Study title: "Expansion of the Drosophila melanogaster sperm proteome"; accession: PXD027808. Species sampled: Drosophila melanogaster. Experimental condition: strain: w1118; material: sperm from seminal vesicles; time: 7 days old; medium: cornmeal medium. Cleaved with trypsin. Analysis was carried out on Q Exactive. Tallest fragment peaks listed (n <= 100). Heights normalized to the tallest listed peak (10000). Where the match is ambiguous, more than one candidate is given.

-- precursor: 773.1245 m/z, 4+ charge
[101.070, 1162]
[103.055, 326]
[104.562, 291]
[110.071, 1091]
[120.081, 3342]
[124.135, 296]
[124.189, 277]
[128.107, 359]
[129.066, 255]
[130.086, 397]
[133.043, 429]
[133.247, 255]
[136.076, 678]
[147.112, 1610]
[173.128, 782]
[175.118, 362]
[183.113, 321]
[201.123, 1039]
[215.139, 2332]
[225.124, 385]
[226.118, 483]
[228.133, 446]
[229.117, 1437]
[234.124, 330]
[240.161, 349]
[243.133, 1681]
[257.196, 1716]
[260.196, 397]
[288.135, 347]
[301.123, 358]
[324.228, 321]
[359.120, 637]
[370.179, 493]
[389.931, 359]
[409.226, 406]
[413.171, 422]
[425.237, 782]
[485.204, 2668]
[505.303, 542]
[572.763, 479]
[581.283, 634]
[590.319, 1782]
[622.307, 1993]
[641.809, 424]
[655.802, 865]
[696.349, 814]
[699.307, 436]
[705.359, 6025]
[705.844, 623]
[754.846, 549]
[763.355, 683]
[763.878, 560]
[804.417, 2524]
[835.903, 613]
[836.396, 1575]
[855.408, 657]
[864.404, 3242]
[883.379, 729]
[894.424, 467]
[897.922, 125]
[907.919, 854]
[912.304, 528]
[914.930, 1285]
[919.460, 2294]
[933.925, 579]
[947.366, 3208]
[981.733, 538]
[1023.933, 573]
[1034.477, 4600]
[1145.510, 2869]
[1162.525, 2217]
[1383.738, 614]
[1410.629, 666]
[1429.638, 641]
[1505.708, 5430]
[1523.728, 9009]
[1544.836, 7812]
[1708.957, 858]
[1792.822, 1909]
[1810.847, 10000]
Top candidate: EIISIHSFHDMVNFGTVQDDVDGC(+57.02)LLK
ID confidence: 99%
Elemental formula: C135H209N35O44S2
Error: +1.8 ppm
Share of listed intensity explained: 64%
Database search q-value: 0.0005
Precursor neutral mass: 3088.469 Da
Order not shown by the fragments: E1-I2, I3-M11, V12-N13, D22-L25
Assignments:
b16-H2O: 1810.85
b13: 1523.73
y6: 705.36
b13-H2O: 1505.71
y9: 1034.48
F immonium: 120.08
b15^2: 864.40
y10-NH3: 1145.51
y7: 804.42
a2: 215.14
y8: 919.46
y10: 1162.53
y11-H2O^2: 622.31
b2: 243.13
y1: 147.11
b16^2: 914.93
Q immonium: 101.07
H immonium: 110.07
internal IS: 201.12
b11^2: 655.80
b12-H2O^2: 696.35
internal IS-CO: 173.13
b4-H2O: 425.24
b15-H2O^2: 855.41
internal QDD: 359.12
b10-H2O^2: 581.28
b14^2: 835.90
y10-H2O^2: 572.76
internal VQ: 228.13
C(cam) immonium: 133.04
y2: 260.20
y1-NH3: 130.09
b2-H2O: 225.12
internal IS-H2O: 183.11